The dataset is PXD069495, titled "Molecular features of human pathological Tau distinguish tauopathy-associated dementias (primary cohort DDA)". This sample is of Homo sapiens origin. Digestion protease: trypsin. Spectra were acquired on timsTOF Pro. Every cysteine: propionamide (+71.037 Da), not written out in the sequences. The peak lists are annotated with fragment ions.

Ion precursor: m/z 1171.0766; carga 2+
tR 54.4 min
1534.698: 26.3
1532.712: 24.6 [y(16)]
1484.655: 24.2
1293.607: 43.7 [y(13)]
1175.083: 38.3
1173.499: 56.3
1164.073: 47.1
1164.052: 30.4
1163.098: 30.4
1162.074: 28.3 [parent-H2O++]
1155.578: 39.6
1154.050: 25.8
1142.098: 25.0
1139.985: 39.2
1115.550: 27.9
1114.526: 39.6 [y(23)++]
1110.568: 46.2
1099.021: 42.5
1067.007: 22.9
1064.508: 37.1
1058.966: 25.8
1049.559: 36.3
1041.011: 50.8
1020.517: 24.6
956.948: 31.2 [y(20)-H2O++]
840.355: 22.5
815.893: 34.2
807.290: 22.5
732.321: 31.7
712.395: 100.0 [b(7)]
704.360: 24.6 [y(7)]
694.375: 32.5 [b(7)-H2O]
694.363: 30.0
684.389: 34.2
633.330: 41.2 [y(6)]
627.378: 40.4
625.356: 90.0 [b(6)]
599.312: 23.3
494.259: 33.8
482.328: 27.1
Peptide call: LPISVDSPPAAADSNTTAASNVDK [90%]
Modified residues: none
Monoisotopic mass: 2340.1445 Da
Bond coverage: 7 of 23
Organism: Homo sapiens
Neutral mass: 2340.139 Da
Residues whose order the peaks leave open: P2-D6, P9-A11, A12-T17, A19-K24